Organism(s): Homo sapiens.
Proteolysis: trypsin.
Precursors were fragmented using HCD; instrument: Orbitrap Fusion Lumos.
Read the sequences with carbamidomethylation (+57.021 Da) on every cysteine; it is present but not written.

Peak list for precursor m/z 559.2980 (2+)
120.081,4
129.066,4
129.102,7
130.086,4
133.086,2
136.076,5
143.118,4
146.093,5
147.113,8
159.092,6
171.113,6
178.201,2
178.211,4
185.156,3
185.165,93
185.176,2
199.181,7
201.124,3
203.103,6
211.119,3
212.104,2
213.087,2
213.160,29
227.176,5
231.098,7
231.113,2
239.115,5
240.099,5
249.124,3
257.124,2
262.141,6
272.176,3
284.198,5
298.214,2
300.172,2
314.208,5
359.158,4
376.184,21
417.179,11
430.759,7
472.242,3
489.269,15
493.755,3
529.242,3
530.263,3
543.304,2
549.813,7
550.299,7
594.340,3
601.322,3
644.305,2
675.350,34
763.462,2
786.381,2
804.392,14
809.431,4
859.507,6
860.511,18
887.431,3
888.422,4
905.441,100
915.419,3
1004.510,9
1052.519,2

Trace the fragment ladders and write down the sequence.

Neutral precursor mass: 1116.581 Da, from m/z 559.2980 at charge 2+.

y-ion ladder, read starting at the C-terminus, from H2O plus a proton (19.018):
y1 147.113: +128.095 = K
y2 262.141: +115.028 = D
y3 376.184: +114.043 = N
y4 489.269: +113.085 = L/I
y5 675.350: +186.081 = W
y6 804.392: +129.042 = E
y7 905.441: +101.049 = T
y8 1004.510: +99.069 = V
From the last y ion to the whole peptide (MH+): 113.08 = L/I

b series, read from the N-terminus, beginning at a proton (1.007):
b2 213.160: +212.153 = a gap that could be L/I + V
b3 314.208: +101.048 = T

Matched peptide: LVTEWLNDK. Calculated mass: 1116.582 Da. Caveat: nothing in these steps tells L from I.

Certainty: 0.99
Peak annotations: 905.441 (y7), 185.165 (a2), 675.350 (y5), 213.160 (b2), 376.184 (y3), 489.269 (y4), 804.392 (y6), 417.179 (int. TEW), 1004.510 (y8), 147.113 (y1), 129.102 (y1-H2O), 550.299 (precursor-H2O++), 231.098 (int. TE), 203.103 (int. TE-CO), 262.141 (y2), 159.092 (immonium W), 314.208 (b3), 130.086 (y1-NH3), 359.158 (y3-NH3), 888.422 (y7-NH3), 529.242 (int. WLND), 493.755 (y8-H2O++), 201.124 (int. VT), 530.263 (int. TEWL), 472.242 (y4-NH3), 887.431 (y7-H2O), 272.176 (int. WL-CO), 213.087 (int. TE-H2O), 300.172 (int. WL), 786.381 (y6-H2O)